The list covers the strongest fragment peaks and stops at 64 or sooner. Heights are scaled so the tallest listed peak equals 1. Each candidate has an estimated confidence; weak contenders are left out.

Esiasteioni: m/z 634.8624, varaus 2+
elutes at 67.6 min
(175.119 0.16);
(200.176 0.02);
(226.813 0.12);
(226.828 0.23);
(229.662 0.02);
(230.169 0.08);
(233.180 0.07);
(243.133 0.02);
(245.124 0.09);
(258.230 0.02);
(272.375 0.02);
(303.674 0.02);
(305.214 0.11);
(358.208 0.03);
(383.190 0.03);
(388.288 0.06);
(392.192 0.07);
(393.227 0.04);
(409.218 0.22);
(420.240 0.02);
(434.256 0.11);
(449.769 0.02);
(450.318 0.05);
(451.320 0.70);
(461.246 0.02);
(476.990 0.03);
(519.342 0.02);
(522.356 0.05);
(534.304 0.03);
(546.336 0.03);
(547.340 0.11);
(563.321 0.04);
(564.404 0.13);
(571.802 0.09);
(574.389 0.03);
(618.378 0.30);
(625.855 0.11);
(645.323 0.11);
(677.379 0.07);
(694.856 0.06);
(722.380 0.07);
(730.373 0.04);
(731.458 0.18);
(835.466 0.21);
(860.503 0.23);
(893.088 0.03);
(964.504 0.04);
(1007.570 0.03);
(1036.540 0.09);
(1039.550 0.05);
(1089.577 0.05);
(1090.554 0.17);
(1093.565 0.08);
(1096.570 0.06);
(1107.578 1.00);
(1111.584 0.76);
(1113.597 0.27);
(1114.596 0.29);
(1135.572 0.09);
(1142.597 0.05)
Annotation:
175.119  y1 +R
409.218  y3 +FS
722.380  y6 +AIE
835.466  y7 +L
434.256  b1 +(tmtpro)-E
547.340  b2 +L
618.378  b3 +A
731.458  b4 +I
860.503  b5 +E
1007.570  b6 +F
245.124  y2-NH3
392.192  y3-NH3
519.342  a2
625.855  precursor-H2O++
305.214  tag ion
Possible peptides: {"(tmtpro)-ELAIEFSR": "very strong, 99%"}
Precursor mass error: +0.4 ppm
Matched intensity: 28%
Cleavages seen: 7 of 7
Observed mass: 1267.710 Da
Order not shown by the fragments: none

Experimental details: The peptides come from proteins digested with trypsin. Instrument for these spectra: Orbitrap Fusion Lumos.